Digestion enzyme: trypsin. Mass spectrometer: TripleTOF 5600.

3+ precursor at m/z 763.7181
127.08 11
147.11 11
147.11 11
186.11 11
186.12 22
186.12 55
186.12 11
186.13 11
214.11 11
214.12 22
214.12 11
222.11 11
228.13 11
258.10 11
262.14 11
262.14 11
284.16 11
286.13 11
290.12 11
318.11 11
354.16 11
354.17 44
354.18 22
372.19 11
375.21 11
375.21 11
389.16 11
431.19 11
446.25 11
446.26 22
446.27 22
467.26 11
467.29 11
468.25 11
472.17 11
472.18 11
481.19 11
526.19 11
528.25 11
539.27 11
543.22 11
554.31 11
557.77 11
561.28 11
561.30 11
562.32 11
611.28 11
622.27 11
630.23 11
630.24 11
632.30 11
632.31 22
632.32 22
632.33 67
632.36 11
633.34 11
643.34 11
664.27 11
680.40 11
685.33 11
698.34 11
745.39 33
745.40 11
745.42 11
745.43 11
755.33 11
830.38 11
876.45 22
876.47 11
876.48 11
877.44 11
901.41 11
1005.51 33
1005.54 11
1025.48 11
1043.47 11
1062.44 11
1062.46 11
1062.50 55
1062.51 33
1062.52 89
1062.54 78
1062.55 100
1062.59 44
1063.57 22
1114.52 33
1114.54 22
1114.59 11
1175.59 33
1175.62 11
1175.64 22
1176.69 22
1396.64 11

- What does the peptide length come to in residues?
  The peptide has 23 residues.

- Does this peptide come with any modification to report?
  No, nothing to report.

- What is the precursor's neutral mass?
  It is 2288.132 Da, since (m/z − 1.00728) × 3 gives that value.

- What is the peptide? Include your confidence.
  NVASISAGNDNAIGEMIADALDK
Confidence in the match: very high

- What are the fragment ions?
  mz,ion
147.11,y1
186.12,a2
214.12,b2
262.14,y2
318.11,int. GEM
354.18,b4-18
372.19,b4
431.19,int. IGEM
446.26,y4
467.26,b5-18
468.25,b5-17
561.28,y5
632.32,y6
643.34,b7
745.40,y7
876.45,y8
1025.48,b11-18
1043.47,b11
1062.52,y10
1114.52,b12
1175.59,y11
1396.64,b15-17

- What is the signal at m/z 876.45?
  What appears at m/z 876.45 is y8, namely the last 8 residues (MIADALDK), charge 1+.

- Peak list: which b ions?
  b2, b4, b7, b11 and b12.

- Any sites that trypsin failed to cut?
  Zero.